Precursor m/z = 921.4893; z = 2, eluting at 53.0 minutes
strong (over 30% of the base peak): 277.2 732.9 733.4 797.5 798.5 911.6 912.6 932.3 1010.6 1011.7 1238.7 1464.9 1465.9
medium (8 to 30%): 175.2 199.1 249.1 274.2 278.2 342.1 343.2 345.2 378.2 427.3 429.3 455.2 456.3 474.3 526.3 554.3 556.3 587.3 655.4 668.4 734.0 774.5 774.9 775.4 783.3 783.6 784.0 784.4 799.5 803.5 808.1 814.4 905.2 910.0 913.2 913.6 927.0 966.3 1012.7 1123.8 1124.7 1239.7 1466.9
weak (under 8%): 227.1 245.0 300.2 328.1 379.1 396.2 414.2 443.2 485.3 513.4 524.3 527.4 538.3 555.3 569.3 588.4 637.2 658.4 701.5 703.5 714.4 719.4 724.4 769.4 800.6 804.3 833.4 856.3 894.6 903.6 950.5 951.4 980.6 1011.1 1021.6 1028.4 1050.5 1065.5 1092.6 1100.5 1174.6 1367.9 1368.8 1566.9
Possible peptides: {"FETPEDLVNPILEAVR": "99%"}
Modifications: none; Chemical formula: C83H132N20O27; Theoretical neutral mass: 1840.9571 Da; Explained intensity: 42%; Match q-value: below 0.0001; Protein's organism: Nitrosopumilus maritimus; Neutral mass: 1840.964 Da; Order not shown by the fragments: F1-E2, P10-I11
Assigned peaks: 175.2 -> y1; 249.1 -> a2; 274.2 -> y2; 277.2 -> b2; 328.1 -> y3-NH3; 345.2 -> y3; 378.2 -> b3; 474.3 -> y4; 569.3 -> y5-H2O; 587.3 -> y5; 588.4 -> y5 isotope; 719.4 -> b6; 732.9 -> y13++; 774.5 -> y14-H2O++; 783.6 -> y14++; 797.5 -> y7; 798.5 -> y7 isotope; 814.4 -> b7-H2O; 894.6 -> y8-NH3; 911.6 -> y8; 1010.6 -> y9; 1123.8 -> y10; 1124.7 -> y10 isotope; 1238.7 -> y11; 1239.7 -> y11 isotope; 1367.9 -> y12; 1368.8 -> b12; 1464.9 -> y13

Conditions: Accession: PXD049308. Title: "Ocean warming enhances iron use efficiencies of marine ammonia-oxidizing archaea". The sample under study is from Nitrosopumilus maritimus SCM1. The study asks how growth temperature and iron availability interact to shape iron requirements and iron use efficiency in the marine ammonia-oxidizing archaeon Nitrosopumilus maritimus SCM1. Cultures were grown at 23, 27 and 32 °C under low-iron (250 nM) and high-iron (1.25 µM) conditions, and whole-cell proteomes were compared. Protein cleavage by trypsin. Tandem mass spectra were obtained on Orbitrap Fusion. Fragments were measured at unit resolution, so match them within 0.5 m/z.